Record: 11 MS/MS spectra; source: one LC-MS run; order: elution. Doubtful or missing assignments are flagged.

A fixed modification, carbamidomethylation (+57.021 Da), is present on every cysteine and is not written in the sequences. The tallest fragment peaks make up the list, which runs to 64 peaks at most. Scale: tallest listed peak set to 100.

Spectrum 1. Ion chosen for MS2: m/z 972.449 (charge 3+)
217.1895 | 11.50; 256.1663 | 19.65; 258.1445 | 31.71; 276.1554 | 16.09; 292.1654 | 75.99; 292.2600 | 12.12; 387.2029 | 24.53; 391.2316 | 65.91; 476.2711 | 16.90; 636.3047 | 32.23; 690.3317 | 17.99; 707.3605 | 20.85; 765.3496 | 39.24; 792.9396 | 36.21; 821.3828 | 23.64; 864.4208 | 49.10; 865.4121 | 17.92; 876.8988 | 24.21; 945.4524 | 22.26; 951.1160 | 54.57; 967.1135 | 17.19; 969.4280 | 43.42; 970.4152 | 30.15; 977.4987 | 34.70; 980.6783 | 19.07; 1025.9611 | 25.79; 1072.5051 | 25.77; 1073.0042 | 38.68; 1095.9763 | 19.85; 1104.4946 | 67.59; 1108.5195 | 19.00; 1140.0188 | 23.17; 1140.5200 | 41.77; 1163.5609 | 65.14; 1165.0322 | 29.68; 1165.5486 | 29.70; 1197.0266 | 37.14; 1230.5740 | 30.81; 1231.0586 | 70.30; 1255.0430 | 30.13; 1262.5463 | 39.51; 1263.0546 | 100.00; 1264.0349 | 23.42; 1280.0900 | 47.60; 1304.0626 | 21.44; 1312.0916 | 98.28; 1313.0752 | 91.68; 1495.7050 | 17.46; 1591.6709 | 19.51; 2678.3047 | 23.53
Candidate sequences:
1. YKVMNAPERM(ox)EEEQGEIVECSIEK as its M+1 isotope | 0.90
2. YKVMNAP(ox)ERMEEEQGEIVECSIEK as its M+1 isotope | 0.10
The doubt is over which residue is modified.
Marked peaks for the first candidate:
- 258.1445: y2-H2O+
- 276.1554: y2+
- 292.1654: b2+
- 391.2316: b3+
- 476.2711: y4+
- 636.3047: b5+
- 690.3317: b6-NH3+
- 707.3605: b6+
- 765.3496: y6+
- 864.4208: y7+
- 969.4280: b16++
- 977.4987: y8+
- 1025.9611: b17++
- 1072.5051: b9-NH3+
- 1095.9763: y18-NH3++
- 1104.4946: y18++
- 1140.0188: b19++
- 1140.5200: b19++ 13C
- 1163.5609: y10+
- 1165.0322: y20-CH4SO++
- 1197.0266: y20++
- 1255.0430: b21-NH3++
- 1262.5463: y21++
- 1263.0546: y21++ 13C
- 1280.0900: y22-CH4SO++
- 1312.0916: y22++

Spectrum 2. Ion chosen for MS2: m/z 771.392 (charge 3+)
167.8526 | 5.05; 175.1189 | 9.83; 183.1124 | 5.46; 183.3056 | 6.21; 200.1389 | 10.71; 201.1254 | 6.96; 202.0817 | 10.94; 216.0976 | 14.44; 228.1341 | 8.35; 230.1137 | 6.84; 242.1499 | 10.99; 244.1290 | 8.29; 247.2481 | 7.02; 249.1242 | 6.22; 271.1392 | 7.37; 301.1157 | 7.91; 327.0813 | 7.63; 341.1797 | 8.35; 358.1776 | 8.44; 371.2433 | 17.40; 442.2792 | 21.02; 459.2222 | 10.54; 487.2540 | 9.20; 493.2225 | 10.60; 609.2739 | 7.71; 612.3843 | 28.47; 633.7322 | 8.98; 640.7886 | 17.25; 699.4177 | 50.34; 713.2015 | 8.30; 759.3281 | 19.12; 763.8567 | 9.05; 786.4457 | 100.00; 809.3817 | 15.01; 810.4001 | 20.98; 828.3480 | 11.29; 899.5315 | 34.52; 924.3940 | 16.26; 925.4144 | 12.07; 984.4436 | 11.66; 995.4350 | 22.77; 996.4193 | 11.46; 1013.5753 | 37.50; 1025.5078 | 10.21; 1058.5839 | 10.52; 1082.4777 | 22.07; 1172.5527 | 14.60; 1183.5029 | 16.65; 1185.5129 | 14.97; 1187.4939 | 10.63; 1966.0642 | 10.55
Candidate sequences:
1. GVYAAHCPQSNLNLSSGIAPVR as its M+1 isotope | 0.95
Marked peaks:
- 175.1189: y1+
- 183.1124: internal LS-H2O
- 200.1389: internal NL-CO
- 201.1254: internal LS
- 202.0817: internal SN
- 216.0976: internal QS
- 228.1341: internal NL
- 242.1499: internal GIA
- 371.2433: y3+
- 442.2792: y4+
- 612.3843: y6+
- 640.7886: b12-H2O++
- 699.4177: y7+
- 759.3281: b7+
- 786.4457: y8+
- 899.5315: y9+
- 984.4436: b9+
- 1013.5753: y10+
- 1185.5129: b11+

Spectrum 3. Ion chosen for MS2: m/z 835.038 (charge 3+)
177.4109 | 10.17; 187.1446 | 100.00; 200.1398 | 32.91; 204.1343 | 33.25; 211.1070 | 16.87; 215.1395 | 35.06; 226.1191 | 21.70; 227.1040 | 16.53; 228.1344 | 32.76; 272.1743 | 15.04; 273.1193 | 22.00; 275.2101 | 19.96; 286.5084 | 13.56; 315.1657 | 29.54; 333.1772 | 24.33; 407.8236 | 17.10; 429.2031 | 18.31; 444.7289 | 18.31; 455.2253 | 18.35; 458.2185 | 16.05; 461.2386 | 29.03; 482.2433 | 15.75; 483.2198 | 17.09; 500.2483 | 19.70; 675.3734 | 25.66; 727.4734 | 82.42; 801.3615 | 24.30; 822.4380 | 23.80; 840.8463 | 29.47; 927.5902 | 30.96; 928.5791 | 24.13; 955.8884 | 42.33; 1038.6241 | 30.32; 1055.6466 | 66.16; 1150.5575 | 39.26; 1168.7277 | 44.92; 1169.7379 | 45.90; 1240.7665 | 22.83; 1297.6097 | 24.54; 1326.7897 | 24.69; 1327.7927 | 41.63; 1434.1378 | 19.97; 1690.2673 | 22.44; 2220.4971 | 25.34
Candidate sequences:
1. TLEDHYRDMQDM(ox)EFTIQEGK as its M+1 isotope | 0.50
2. TLEDHYRDM(ox)QDMEFTIQEGK as its M+1 isotope | 0.35
The doubt is over which residue is modified.
Marked peaks for the first candidate:
- 187.1446: a2+
- 204.1343: y2+
- 215.1395: b2+
- 315.1657: y3-H2O+
- 333.1772: y3+
- 458.2185: b7++
- 461.2386: y4+
- 675.3734: y6+
- 822.4380: y7+
- 840.8463: b13++
- 955.8884: b15-H2O++

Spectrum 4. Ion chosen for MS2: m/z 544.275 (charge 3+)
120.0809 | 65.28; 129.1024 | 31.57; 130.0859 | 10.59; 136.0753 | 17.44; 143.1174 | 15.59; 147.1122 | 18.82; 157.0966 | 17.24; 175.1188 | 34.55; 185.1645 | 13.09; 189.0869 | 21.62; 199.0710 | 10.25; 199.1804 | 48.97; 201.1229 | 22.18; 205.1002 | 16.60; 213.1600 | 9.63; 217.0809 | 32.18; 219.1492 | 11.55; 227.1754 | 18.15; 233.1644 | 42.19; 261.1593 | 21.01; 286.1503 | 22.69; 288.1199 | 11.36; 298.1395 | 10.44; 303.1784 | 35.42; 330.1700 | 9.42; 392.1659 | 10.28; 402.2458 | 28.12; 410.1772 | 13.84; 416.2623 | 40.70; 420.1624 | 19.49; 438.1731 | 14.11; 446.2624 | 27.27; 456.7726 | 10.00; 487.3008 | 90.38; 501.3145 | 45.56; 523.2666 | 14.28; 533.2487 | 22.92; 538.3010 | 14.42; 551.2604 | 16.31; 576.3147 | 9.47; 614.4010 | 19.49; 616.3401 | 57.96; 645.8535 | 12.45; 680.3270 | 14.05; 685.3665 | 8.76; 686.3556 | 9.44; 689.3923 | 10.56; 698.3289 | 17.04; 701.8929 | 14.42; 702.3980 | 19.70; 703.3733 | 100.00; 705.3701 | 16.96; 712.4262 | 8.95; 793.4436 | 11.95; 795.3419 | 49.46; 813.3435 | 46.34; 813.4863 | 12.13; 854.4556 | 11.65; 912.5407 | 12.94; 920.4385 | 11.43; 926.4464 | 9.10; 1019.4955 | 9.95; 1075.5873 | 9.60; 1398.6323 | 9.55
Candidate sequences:
1. EGNHLFDISEAIQR as its M+2 isotope | 0.99
Marked peaks:
- 120.0809: imm. F
- 175.1188: y1+
- 189.0869: internal SE-CO
- 199.0710: internal SE-H2O
- 201.1229: internal IS
- 217.0809: internal SE
- 233.1644: internal LF-CO
- 261.1593: internal LF
- 286.1503: y2-NH3+
- 288.1199: internal SEA
- 303.1784: y2+
- 410.1772: a4+
- 416.2623: y3+
- 420.1624: b4-H2O+
- 438.1731: b4+
- 487.3008: y4+
- 523.2666: a5+
- 533.2487: b5-H2O+
- 551.2604: b5+
- 616.3401: y5+
- 680.3270: b6-H2O+
- 685.3665: y6-H2O+
- 686.3556: y6-NH3+
- 698.3289: b6+
- 703.3733: y6+
- 795.3419: b7-H2O+
- 813.3435: b7+
- 926.4464: b8+

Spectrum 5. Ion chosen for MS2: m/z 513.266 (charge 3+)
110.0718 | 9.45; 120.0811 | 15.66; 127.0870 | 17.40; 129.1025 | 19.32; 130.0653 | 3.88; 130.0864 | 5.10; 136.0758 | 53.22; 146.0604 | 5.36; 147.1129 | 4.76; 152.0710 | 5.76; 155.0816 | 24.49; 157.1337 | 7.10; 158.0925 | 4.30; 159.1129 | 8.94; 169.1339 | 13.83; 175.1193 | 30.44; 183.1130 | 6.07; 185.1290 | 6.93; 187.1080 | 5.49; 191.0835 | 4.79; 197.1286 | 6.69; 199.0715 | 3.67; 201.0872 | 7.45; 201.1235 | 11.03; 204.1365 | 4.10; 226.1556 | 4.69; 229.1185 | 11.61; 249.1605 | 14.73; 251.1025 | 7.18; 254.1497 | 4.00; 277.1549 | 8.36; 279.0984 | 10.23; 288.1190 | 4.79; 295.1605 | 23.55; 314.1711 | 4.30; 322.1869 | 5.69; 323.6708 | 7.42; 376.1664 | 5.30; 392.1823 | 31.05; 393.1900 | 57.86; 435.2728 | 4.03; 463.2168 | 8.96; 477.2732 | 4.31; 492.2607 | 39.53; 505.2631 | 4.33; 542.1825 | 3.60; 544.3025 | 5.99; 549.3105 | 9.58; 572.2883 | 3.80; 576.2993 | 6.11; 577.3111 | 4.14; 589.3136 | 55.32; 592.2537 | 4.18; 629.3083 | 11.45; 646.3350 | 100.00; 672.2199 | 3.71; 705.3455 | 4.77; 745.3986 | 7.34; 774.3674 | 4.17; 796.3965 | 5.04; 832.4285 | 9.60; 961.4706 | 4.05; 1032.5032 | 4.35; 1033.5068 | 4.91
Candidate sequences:
1. LDYLAESVGPVSMR as its M+1 isotope | 0.99
Marked peaks:
- 127.0870: internal GP-CO
- 136.0758: imm. Y
- 155.0816: internal GP
- 157.1337: internal LA-CO
- 158.0925: y1-NH3+
- 159.1129: internal SV-CO
- 169.1339: internal PV-CO
- 175.1193: y1+
- 185.1290: internal LA
- 187.1080: internal SV
- 197.1286: internal PV
- 201.0872: internal AE
- 201.1235: a2+
- 229.1185: b2+
- 249.1605: internal YL-CO
- 251.1025: internal DY-CO
- 254.1497: internal VGP
- 277.1549: internal YL
- 279.0984: internal DY
- 288.1190: internal AES
- 295.1605: y5++
- 314.1711: internal LAE
- 323.6708: y6++
- 376.1664: y3-NH3+
- 392.1823: b3+
- 393.1900: y3+
- 463.2168: internal DYLA
- 477.2732: a4+
- 492.2607: y4+
- 505.2631: b4+
- 572.2883: y5-NH3+
- 576.2993: b5+
- 589.3136: y5+
- 629.3083: y6-NH3+
- 646.3350: y6+
- 705.3455: b6+
- 745.3986: y7+
- 774.3674: b7-H2O+
- 832.4285: y8+
- 961.4706: y9+

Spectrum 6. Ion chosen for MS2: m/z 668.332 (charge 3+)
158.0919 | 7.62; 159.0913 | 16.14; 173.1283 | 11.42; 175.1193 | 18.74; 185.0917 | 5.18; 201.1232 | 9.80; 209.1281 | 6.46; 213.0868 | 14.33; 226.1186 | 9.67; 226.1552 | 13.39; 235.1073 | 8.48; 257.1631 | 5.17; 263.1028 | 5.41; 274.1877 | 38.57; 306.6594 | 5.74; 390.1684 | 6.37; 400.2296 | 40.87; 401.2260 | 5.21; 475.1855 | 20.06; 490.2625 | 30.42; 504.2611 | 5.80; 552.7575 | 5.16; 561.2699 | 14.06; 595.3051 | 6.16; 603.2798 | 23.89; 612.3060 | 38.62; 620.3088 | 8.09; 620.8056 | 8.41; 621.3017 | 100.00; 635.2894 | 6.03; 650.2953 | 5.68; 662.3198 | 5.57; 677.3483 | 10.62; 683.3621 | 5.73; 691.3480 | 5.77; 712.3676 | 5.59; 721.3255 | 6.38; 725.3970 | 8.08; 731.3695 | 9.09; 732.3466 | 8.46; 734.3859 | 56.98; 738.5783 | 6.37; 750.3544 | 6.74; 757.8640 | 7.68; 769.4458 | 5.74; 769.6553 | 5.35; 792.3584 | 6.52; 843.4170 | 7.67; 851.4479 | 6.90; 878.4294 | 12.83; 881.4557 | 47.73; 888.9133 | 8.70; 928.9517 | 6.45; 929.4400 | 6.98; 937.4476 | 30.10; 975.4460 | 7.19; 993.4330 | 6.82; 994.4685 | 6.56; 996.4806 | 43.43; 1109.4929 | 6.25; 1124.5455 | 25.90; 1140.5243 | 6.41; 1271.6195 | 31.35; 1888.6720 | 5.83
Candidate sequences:
1. KPDFDKFQDFIMSEVR as its M+1 isotope | 0.99
Marked peaks:
- 158.0919: y1-NH3+
- 175.1193: y1+
- 185.0917: internal PD-CO
- 209.1281: b2-NH3+
- 213.0868: internal PD
- 226.1552: b2+
- 235.1073: internal DF-CO
- 257.1631: y2-NH3+
- 263.1028: internal DF
- 274.1877: y2+
- 475.1855: internal PDFD
- 490.2625: y4+
- 552.7575: b9-NH3++
- 561.2699: b9++
- 603.2798: b5+
- 621.3017: y5+
- 662.3198: precursor-NH3+++
- 691.3480: b11++
- 731.3695: b6+
- 734.3859: y6+
- 757.8640: y12++
- 878.4294: b7+
- 881.4557: y7+
- 888.9133: y14++
- 937.4476: y15++
- 996.4806: y8+
- 1124.5455: y9+
- 1271.6195: y10+

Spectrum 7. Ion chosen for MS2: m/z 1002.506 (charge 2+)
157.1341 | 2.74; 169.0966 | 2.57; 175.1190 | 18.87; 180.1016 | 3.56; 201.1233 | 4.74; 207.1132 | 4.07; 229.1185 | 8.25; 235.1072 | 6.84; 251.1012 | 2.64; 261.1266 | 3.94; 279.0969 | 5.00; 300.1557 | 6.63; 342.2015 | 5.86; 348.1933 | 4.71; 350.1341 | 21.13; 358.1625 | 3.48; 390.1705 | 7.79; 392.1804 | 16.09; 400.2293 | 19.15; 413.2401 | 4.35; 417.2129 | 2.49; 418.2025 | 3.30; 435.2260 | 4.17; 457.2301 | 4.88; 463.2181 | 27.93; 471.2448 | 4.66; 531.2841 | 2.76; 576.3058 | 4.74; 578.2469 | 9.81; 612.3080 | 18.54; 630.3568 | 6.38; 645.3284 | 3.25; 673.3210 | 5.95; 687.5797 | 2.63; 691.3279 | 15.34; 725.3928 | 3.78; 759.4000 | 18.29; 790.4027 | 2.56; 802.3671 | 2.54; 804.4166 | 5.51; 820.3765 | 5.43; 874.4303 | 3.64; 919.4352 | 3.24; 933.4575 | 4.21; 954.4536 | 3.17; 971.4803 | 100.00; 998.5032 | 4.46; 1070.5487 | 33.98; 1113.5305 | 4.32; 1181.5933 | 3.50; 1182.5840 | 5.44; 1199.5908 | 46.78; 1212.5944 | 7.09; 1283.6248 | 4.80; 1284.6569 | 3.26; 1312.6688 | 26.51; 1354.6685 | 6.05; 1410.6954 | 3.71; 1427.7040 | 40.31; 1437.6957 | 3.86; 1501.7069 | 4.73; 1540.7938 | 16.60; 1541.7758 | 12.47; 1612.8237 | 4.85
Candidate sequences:
1. IDYALDIEVPDENIIDR as its M+1 isotope | 0.99
Marked peaks:
- 175.1190: y1+
- 201.1233: a2+
- 207.1132: internal YA-CO
- 229.1185: b2+
- 235.1072: internal YA
- 251.1012: internal DY-CO
- 279.0969: internal DY
- 300.1557: internal ALD
- 342.2015: internal LDI
- 348.1933: internal YAL
- 350.1341: internal DYA
- 358.1625: internal DIE
- 392.1804: b3+
- 413.2401: internal ALDI
- 435.2260: a4+
- 457.2301: internal DIEV
- 463.2181: b4+
- 471.2448: internal LDIE
- 576.3058: b5+
- 630.3568: y5+
- 673.3210: b6-H2O+
- 691.3279: b6+
- 759.4000: y6+
- 804.4166: b7+
- 874.4303: y7+
- 933.4575: b8+
- 954.4536: y8-NH3+
- 971.4803: y8+
- 1070.5487: y9+
- 1199.5908: y10+
- 1312.6688: y11+
- 1427.7040: y12+
- 1540.7938: y13+

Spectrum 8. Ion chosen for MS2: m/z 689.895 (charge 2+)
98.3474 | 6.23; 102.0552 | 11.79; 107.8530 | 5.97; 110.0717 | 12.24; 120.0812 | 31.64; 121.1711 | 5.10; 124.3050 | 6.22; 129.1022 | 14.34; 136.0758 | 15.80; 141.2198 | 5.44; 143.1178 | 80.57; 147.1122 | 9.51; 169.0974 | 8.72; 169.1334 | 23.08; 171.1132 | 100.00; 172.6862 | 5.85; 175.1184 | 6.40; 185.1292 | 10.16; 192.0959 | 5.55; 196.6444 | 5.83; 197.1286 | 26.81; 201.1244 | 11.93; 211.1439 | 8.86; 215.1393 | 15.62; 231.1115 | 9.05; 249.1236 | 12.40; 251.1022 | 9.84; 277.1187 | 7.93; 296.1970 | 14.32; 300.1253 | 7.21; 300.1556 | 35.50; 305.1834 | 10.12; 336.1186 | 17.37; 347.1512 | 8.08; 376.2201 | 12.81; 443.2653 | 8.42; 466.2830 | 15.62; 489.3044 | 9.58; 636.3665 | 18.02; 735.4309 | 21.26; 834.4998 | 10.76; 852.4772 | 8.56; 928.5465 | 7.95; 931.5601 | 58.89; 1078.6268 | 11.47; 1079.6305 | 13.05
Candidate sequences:
1. GLEFPVVFIAGTK as its M+1 isotope | 0.99
Marked peaks:
- 102.0552: imm. E
- 120.0812: imm. F
- 129.1022: y1-H2O+
- 143.1178: a2+
- 147.1122: y1+
- 169.1334: internal PV-CO
- 171.1132: b2+
- 185.1292: internal IA
- 197.1286: internal PV
- 249.1236: internal EF-CO
- 277.1187: internal EF
- 296.1970: internal PVV
- 300.1556: b3+
- 305.1834: y3+
- 376.2201: y4+
- 443.2653: internal FPVV
- 466.2830: y9++
- 489.3044: y5+
- 636.3665: y6+
- 735.4309: y7+
- 834.4998: y8+
- 931.5601: y9+
- 1078.6268: y10+
- 1079.6305: y10+ 13C

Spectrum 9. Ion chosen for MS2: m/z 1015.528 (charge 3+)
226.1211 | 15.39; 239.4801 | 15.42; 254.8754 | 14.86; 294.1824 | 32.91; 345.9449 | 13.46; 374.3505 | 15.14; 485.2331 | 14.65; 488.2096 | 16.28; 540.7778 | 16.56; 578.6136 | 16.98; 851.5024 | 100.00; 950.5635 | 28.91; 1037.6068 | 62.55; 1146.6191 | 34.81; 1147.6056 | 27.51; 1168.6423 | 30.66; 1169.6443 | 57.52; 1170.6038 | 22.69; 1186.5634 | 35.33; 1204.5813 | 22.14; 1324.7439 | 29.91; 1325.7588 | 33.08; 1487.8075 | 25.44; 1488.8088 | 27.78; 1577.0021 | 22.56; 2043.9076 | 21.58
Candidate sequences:
1. VGKLDIDENSDIAGQYGVMSVPTFLVFK as its M+2 isotope | 0.90
Marked peaks:
- 294.1824: y2+
- 851.5024: y7+
- 950.5635: y8+
- 1037.6068: y9+
- 1168.6423: y10+
- 1169.6443: y10+ 13C
- 1186.5634: b11+
- 1324.7439: y12+
- 1325.7588: y12+ 13C
- 1487.8075: y13+
- 1488.8088: y13+ 13C

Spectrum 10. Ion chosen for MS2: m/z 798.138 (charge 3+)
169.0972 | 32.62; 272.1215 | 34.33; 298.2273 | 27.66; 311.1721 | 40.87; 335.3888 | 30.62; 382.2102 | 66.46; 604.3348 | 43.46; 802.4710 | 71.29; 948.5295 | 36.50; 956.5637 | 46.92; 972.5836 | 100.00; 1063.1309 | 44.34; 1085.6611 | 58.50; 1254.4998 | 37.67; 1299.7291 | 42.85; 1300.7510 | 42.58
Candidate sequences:
1. APVNVGDVVIKDVLGLGVDIVATK as its M+1 isotope | 0.90
Marked peaks:
- 169.0972: b2+
- 311.1721: internal PVN
- 382.2102: b4+
- 604.3348: b12++
- 802.4710: y8+
- 972.5836: y10+
- 1085.6611: y11+
- 1299.7291: y13+

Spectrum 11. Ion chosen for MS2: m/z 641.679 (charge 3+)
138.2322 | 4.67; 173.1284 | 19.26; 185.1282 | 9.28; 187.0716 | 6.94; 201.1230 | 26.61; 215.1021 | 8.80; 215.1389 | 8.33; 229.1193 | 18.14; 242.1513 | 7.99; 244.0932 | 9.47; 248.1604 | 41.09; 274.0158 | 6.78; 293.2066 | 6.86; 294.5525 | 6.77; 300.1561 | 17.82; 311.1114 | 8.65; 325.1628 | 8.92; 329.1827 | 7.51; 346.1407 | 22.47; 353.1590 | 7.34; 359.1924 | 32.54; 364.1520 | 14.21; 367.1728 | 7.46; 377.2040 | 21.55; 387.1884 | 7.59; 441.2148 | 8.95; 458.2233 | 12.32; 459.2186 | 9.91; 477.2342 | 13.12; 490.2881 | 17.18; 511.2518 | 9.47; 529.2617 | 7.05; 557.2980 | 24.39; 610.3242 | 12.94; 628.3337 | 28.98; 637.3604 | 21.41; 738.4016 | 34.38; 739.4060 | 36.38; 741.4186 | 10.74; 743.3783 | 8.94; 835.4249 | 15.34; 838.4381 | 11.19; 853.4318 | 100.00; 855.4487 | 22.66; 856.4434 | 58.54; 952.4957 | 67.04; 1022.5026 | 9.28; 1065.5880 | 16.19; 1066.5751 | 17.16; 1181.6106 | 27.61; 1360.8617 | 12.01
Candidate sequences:
1. VTGEGLALDIVDTFLETK as its M+2 isotope | 0.99
Marked peaks:
- 173.1284: a2+
- 185.1282: internal LA
- 187.0716: internal GE
- 201.1230: b2+
- 215.1021: internal VD
- 229.1193: internal LD
- 242.1513: internal GLA
- 244.0932: internal GEG
- 248.1604: y2+
- 300.1561: internal EGL
- 346.1407: internal DTF-H2O
- 359.1924: y3-H2O+
- 364.1520: internal DTF
- 377.2040: y3+
- 387.1884: b4+
- 477.2342: internal DTFL
- 490.2881: y4+
- 557.2980: b6+
- 610.3242: b7-H2O+
- 628.3337: b7+
- 637.3604: y5+
- 738.4016: y6+
- 739.4060: y13++
- 741.4186: b8+
- 835.4249: y7-H2O+
- 838.4381: b9-H2O+
- 853.4318: y7+
- 856.4434: b9+
- 952.4957: y8+
- 1065.5880: y9+

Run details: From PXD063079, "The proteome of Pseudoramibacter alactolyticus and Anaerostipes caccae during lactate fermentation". Organisms in this study: Anaerostipes caccae and Pseudoramibacter alactolyticus. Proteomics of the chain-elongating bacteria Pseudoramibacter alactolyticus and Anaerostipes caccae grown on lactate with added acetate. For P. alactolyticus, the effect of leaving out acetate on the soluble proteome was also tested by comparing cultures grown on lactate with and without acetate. Sample conditions: material: cells; time: mid-exponential phase. Proteins were subjected to digestion with trypsin. Acquisition: HCD on Q Exactive.